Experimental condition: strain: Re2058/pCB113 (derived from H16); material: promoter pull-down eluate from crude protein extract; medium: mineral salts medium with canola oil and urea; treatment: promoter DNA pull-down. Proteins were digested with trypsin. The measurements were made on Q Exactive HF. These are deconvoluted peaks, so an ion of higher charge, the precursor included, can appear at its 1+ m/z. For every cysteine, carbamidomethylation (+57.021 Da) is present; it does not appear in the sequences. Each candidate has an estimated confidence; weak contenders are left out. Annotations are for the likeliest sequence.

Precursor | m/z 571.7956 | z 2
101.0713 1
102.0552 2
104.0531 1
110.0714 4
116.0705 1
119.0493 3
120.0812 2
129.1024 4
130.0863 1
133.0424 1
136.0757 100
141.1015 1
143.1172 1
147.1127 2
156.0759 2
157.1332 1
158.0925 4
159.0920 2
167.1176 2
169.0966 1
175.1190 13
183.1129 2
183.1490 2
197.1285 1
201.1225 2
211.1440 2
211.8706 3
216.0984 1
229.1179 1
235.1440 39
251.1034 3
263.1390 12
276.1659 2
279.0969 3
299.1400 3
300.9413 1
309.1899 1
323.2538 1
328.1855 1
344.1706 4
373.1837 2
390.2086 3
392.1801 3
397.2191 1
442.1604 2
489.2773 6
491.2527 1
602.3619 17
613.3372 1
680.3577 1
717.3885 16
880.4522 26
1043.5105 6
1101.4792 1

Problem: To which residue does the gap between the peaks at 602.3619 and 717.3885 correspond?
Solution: The step is 115.0266; aspartate (D) has residue mass 115.0269 and matches it.

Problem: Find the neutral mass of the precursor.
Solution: Taking the proton mass 1.00728 off the m/z and then multiplying by 2 gives 1141.577 Da.

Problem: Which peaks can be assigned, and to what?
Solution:
immonium Y: 136.0757
a2: 235.1440
y7: 880.4522
y5: 602.3619
y6: 717.3885
y1: 175.1190
b2: 263.1390
y4: 489.2773
y8: 1043.5105
y1-NH3: 158.0925
y3: 390.2086
internal YDL: 392.1801
internal YD: 279.0969
internal YD-CO: 251.1034
y3-NH3: 373.1837
y2: 276.1659
internal YYD: 442.1604
internal DL-CO: 201.1225
internal NT: 216.0984
internal YDLV: 491.2527
internal DL: 229.1179
internal DLV: 328.1855

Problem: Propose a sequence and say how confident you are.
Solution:
#1 VYYDLVNTR - 0.99

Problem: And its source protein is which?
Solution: 2-oxoglutarate dehydrogenase E1 component (odhA, Q59106), residues 834 to 842.

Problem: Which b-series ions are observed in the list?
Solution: b2.

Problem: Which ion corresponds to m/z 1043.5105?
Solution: The m/z 1043.5105 peak is y8, meaning the last 8 residues (YYDLVNTR), charge 1+.